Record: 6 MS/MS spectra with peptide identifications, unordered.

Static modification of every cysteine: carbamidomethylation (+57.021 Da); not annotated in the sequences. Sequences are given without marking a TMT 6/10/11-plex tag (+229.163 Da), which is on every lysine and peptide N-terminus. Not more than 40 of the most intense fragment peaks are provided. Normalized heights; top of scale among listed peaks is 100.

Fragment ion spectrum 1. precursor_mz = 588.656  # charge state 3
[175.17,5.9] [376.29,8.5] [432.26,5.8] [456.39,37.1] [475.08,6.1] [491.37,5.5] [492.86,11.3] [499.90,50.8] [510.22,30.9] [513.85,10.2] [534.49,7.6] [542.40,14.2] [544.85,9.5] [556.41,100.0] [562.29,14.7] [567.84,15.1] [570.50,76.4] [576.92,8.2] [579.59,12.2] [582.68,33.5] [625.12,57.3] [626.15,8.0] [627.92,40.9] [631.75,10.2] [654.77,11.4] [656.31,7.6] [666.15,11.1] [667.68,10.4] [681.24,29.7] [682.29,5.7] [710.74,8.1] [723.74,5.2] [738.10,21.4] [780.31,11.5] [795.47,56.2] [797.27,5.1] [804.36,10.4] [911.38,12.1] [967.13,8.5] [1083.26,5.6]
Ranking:
  LLPQLS[-18.0106]YLDGYDR [very likely, 85%]
Matched intensity: 57%
Precursor neutral mass: 1762.946 Da
Matched peaks: 570.50 -> b8^2+, 625.12 -> y5, 795.47 -> b12^2+, 627.92 -> b9^2+, 456.39 -> b2, 582.68 -> precursor-18^3+, 510.22 -> y4, 681.24 -> b4, 738.10 -> y6 or b11^2+, 542.40 -> y9^2+, 654.77 -> y11^2+, 513.85 -> b7^2+, 626.15 -> y5 isotope, 656.31 -> b10^2+, 175.17 -> y1, 432.26 -> b6^2+, 682.29 -> b4 isotope, 1083.26 -> y9

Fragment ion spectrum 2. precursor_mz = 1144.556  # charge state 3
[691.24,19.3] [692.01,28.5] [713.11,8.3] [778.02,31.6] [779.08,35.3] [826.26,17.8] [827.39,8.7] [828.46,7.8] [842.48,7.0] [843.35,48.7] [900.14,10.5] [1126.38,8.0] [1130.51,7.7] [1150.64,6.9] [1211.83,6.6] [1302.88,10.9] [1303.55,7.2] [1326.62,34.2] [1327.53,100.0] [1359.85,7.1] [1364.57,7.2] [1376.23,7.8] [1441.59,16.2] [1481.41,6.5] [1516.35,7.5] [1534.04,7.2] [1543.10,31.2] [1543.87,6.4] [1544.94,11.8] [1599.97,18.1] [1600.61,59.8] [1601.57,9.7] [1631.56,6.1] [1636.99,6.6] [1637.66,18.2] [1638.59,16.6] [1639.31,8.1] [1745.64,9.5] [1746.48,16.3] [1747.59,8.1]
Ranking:
  LGAGALNPGSYASLEDTSDKMDGTASDDGR with an M+2 precursor [very likely, 90%]
Matched intensity: 35%
Precursor neutral mass: 3430.646 Da (M+2 peak)
Matched peaks: 843.35 -> y14^2+, 1326.62 -> b22^2+, 778.02 -> y8, 691.24 -> y11^2+, 1599.97 -> b28^2+, 826.26 -> b7, 1441.59 -> b25^2+, 1302.88 -> y23^2+, 900.14 -> y15^2+, 1745.64 -> b16, 827.39 -> b7 isotope, 1364.57 -> y11-17, 1359.85 -> y24^2+

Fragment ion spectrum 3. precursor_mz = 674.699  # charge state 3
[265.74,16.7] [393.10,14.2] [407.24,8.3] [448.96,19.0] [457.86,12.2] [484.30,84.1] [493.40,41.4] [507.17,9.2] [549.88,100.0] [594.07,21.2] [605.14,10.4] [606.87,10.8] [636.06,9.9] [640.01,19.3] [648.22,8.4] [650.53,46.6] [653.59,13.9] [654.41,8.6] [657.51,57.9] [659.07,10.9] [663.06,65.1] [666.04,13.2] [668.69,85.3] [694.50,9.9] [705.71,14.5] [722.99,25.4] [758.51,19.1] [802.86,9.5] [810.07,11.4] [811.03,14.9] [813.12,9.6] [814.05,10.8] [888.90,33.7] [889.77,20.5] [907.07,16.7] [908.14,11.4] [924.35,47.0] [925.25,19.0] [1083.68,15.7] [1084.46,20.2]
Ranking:
  QLSAAITALNSESNFAR [very likely, 90%]
Matched intensity: 58%
Precursor neutral mass: 2021.075 Da
Matched peaks: 549.88 -> b9^2+, 668.69 -> precursor-18^3+, 484.30 -> b8-18^2+, 924.35 -> y8 or b16^2+, 650.53 -> b11^2+, 493.40 -> b8^2+, 888.90 -> b15^2+, 722.99 -> y6, 594.07 -> y5, 758.51 -> b13^2+, 705.71 -> b12-18^2+, 393.10 -> y3, 810.07 -> y7, 606.87 -> b10^2+, 605.14 -> y11^2+, 507.17 -> y4

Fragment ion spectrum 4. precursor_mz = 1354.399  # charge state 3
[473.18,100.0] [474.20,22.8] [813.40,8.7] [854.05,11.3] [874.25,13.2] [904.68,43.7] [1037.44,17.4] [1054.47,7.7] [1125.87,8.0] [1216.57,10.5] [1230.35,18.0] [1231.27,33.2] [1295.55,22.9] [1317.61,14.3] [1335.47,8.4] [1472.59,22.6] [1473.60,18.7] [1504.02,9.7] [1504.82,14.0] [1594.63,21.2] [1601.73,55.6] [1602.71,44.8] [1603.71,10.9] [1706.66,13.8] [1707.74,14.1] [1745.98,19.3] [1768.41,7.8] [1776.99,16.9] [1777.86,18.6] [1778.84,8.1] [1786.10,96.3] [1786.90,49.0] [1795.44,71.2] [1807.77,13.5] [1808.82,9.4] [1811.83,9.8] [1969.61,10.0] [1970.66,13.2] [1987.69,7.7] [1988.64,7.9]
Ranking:
  ELDILLQDTTTEPLSLLETPQETTLYTNSVPK [very likely, 90%]
Matched intensity: 63%
Precursor neutral mass: 4060.175 Da
Matched peaks: 473.18 -> y2, 1795.44 -> y30^2+, 1601.73 -> b12, 1602.71 -> b12 isotope, 904.68 -> y14^2+, 1295.55 -> y21^2+, 474.20 -> y2 isotope, 1472.59 -> b11, 1594.63 -> b26^2+, 1473.60 -> b11 isotope, 1230.35 -> y20^2+, 1037.44 -> y7, 1707.74 -> y13 isotope, 1706.66 -> y13, 1807.77 -> y14, 874.25 -> y6, 854.05 -> y13^2+, 1811.83 -> b14, 1504.02 -> y25^2+, 1808.82 -> y14 isotope, 813.40 -> b5, 1335.47 -> y10-17, 1125.87 -> y18^2+, 1054.47 -> b7

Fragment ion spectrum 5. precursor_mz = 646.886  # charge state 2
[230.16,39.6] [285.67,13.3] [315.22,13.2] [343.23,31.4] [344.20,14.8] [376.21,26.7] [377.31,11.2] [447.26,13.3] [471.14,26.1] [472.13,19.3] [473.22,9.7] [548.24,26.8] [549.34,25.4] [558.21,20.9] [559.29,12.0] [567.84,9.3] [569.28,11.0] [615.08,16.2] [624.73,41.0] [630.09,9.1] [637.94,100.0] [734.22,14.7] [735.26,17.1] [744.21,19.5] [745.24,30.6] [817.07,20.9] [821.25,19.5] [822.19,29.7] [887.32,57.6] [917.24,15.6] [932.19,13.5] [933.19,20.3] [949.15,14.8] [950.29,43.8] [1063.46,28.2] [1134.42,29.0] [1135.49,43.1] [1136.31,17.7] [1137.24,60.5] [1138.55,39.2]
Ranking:
  LQSGETAK with an M+1 precursor [near certain, 99%]
Matched intensity: 24%
Precursor neutral mass: 1291.757 Da (M+1 peak)
Matched peaks: 343.23 -> b1, 548.24 -> y3, 376.21 -> y1, 471.14 -> b2, 558.21 -> b3, 821.25 -> y6, 744.21 -> b5, 615.08 -> b4, 949.15 -> y7, 734.22 -> y5, 447.26 -> y2, 315.22 -> a1

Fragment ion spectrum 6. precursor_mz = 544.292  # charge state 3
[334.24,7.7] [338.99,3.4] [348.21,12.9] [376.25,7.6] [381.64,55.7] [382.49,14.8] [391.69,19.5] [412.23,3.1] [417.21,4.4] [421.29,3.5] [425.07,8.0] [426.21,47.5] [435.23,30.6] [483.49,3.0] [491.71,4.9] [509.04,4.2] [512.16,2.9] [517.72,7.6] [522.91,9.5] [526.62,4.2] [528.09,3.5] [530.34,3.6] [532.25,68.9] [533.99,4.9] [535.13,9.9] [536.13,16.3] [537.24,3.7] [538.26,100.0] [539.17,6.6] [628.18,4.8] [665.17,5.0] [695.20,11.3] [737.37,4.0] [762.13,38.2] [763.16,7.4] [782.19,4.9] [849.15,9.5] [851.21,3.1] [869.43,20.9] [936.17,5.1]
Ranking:
  LQSHSSPECK [near certain, 99%]
Matched intensity: 69%
Precursor neutral mass: 1629.854 Da
Matched peaks: 538.26 -> precursor-18^3+, 381.64 -> y4^2+ or y8-18^3+, 426.21 -> b6-18^2+, 762.13 -> y4, 435.23 -> b6^2+, 869.43 -> b6, 391.69 -> b5^2+, 536.13 -> y2, 348.21 -> b4^2+, 695.20 -> b4, 849.15 -> y5, 425.07 -> y5^2+, 376.25 -> y1, 763.16 -> y4 isotope, 936.17 -> y6, 665.17 -> y3, 782.19 -> b5, 628.18 -> b9^2+

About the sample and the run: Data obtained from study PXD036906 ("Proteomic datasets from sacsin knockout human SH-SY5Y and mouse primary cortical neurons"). Sampled organism(s): Mus musculus. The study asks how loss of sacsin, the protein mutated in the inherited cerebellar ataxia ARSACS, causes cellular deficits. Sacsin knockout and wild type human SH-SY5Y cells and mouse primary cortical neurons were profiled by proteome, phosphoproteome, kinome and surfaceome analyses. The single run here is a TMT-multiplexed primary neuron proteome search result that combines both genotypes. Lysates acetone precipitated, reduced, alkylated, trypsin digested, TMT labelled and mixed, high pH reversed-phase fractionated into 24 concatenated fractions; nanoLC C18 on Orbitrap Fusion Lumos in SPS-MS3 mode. The digest was prepared with trypsin. Dissociation method: CID. Fragments were measured at unit resolution, so match them within 0.5 m/z.